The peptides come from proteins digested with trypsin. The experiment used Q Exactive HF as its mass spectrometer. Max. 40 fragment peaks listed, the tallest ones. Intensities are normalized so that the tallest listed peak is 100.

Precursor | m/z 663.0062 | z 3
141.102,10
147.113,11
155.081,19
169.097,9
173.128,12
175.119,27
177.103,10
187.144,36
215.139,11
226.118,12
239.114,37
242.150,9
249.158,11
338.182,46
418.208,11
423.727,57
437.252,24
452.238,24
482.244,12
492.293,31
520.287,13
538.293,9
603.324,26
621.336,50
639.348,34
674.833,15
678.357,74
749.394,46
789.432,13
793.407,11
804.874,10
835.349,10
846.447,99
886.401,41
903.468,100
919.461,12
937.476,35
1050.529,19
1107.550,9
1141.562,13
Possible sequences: {"THVVTTPGSGFGPGGE[Methyl]GFIR": "75%"}
Assigned peaks: {"155.081": "int(PG)", "175.119": "y1", "239.114": "b2", "338.182": "b3", "423.727": "y8 2+", "437.252": "b4", "452.238": "y9 2+", "492.293": "y4", "520.287": "b5-H2O", "538.293": "b5", "621.336": "b6-H2O", "639.348": "b6", "674.833": "y14 2+", "749.394": "y7", "846.447": "y8", "903.468": "y9", "919.461": "b10-H2O", "937.476": "b10", "1050.529": "y10", "1107.550": "y11", "1141.562": "b12"}